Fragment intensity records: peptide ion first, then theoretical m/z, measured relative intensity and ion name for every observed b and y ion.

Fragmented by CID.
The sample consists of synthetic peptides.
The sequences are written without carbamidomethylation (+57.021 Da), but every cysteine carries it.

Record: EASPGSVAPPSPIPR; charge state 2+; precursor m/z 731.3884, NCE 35
272.172  0.061 (y2)
288.119  0.006 (b3)
382.227  0.010 (y7^2)
385.172  0.002 (b4)
385.256  0.002 (y3)
442.193  0.004 (b5)
467.279  0.001 (y9^2)
482.309  0.056 (y4)
529.225  0.014 (b6)
539.306  0.003 (y11^2)
569.341  0.008 (y5)
628.294  0.099 (b7)
666.393  0.036 (y6)
699.331  0.331 (b8)
763.446  1.000 (y7)
796.384  0.008 (b9)
834.483  0.383 (y8)
893.436  0.003 (b10)
933.552  0.069 (y9)
980.468  0.026 (b11)
1020.584  0.023 (y10)
1077.521  0.013 (b12)
1077.605  0.013 (y11)
1174.658  0.047 (y12)
1190.605  0.061 (b13)
1261.690  0.004 (y13)
1287.658  0.003 (b14)
1332.727  0.001 (y14)

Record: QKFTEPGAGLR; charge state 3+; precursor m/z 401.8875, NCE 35
129.084  0.008 (b2^2)
144.605  0.002 (y2^2)
173.116  0.006 (y3^2)
175.119  0.056 (y1)
202.618  0.003 (b3^2)
208.634  0.034 (y4^2)
237.145  0.002 (y5^2)
253.142  0.003 (b4^2)
257.161  0.075 (b2)
285.672  1.000 (y6^2)
288.203  0.013 (y2)
317.663  0.085 (b5^2)
345.224  0.131 (y3)
350.193  0.010 (y7^2)
366.190  0.045 (b6^2)
394.701  0.019 (b7^2)
404.229  0.001 (b3)
416.262  0.141 (y4)
430.219  0.062 (b8^2)
458.730  0.004 (b9^2)
473.283  0.105 (y5)
474.251  0.041 (y9^2)
505.277  0.006 (b4)
515.272  0.008 (b10^2)
538.298  0.016 (y10^2)
570.336  0.160 (y6)
634.320  0.135 (b5)
699.378  0.001 (y7)
731.372  0.001 (b6)
788.394  0.002 (b7)
800.426  0.001 (y8)
947.495  0.001 (y9)

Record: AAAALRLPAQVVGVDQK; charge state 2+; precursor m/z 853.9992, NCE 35
275.171  0.149 (y2)
285.156  0.031 (b4)
390.198  0.134 (y3)
398.240  0.023 (b5)
418.261  0.018 (b9^2)
472.264  0.007 (y9^2)
482.290  0.121 (b10^2)
489.267  0.052 (y4)
520.790  0.021 (y10^2)
531.825  0.080 (b11^2)
546.288  0.356 (y5)
554.341  0.191 (b6)
577.332  0.026 (y11^2)
581.359  0.069 (b12^2)
609.870  0.089 (b13^2)
645.357  0.214 (y6)
655.383  0.058 (y12^2)
659.404  0.052 (b14^2)
667.425  0.220 (b7)
711.925  0.050 (y13^2)
716.917  0.025 (b15^2)
744.425  0.131 (y7)
747.444  0.140 (y14^2)
764.478  0.068 (b8)
780.946  0.110 (b16^2)
782.962  0.088 (y15^2)
818.481  0.251 (y16^2)
835.515  0.340 (b9)
872.484  0.044 (y8)
943.521  0.046 (y9)
963.573  0.212 (b10)
1040.573  0.291 (y10)
1062.642  0.315 (b11)
1153.658  0.112 (y11)
1161.710  0.636 (b12)
1218.732  0.157 (b13)
1309.759  0.041 (y12)
1317.800  0.407 (b14)
1422.843  0.017 (y13)
1432.827  1.000 (b15)
1560.886  0.094 (b16)
1564.917  0.002 (y15)